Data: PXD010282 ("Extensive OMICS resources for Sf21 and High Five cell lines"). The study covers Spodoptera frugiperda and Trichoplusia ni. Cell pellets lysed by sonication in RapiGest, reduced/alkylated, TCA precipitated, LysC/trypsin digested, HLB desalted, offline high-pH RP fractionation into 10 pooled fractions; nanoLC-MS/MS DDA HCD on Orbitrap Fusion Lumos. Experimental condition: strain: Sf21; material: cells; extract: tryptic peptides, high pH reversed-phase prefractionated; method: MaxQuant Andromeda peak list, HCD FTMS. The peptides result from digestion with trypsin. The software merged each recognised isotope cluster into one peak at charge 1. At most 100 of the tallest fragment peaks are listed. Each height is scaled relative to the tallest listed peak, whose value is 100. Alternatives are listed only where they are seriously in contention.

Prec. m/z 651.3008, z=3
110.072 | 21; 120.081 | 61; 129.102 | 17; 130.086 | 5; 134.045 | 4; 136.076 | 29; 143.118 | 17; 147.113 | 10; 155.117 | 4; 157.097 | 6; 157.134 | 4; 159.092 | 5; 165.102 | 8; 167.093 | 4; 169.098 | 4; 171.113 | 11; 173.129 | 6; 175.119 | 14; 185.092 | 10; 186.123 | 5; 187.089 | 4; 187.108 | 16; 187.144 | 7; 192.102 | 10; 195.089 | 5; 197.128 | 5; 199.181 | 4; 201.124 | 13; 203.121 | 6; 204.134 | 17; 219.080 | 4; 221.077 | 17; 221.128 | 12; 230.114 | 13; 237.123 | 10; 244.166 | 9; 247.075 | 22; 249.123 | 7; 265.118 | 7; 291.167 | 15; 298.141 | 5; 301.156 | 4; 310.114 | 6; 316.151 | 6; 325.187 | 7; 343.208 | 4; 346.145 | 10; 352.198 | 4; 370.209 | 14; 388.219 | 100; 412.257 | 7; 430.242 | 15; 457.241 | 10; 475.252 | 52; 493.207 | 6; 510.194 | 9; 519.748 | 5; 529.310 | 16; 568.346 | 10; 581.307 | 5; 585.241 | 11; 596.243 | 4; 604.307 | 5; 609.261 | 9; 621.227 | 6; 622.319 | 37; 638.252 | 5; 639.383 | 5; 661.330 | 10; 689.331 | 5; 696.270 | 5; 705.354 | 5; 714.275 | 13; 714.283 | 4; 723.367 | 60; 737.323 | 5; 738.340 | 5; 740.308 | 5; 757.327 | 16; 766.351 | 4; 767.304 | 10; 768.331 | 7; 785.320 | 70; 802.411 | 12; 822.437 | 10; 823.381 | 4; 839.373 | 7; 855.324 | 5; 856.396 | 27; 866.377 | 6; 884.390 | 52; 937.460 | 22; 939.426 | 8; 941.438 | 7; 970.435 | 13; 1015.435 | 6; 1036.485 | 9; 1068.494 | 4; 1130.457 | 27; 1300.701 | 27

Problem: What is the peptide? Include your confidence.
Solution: FQGHDEAVMDVTFSPSGK - very strong

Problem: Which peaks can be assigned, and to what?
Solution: immonium H (110.072), immonium F (120.081), y1-H2O (129.102), y1-NH3 (130.086), int AV-CO (143.118), y1 (147.113), int SP-CO (157.097), int GH-CO (167.093), int AV (171.113), int VT-CO (173.129), int SP (185.092), y2-H2O (186.123), y2-NH3 (187.108), int GH (195.089), int VT (201.124), y2 (204.134), int MD-CO (219.080), int TF-CO (221.128), int MD (247.075), int TF (249.123), y3 (291.167), int DVT-H2O (298.141), int GHD (310.114), int DVT (316.151), int VMD (346.145), y4-H2O (370.209), y4 (388.219), y5-H2O (457.241), y5 (475.252), b5 (585.241), y6-H2O (604.307), y6 (622.319), b6-H2O (696.270), y7-H2O (705.354), b6 (714.283), y7 (723.367), a7 (757.327), b7-H2O (767.304), b7 (785.320), y8 (822.437), a8 (856.396), b8-H2O (866.377), b8 (884.390), y9 (937.460), b9 (1015.435), y10 (1068.494), b10 (1130.457)

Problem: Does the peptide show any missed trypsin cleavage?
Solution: No site was missed.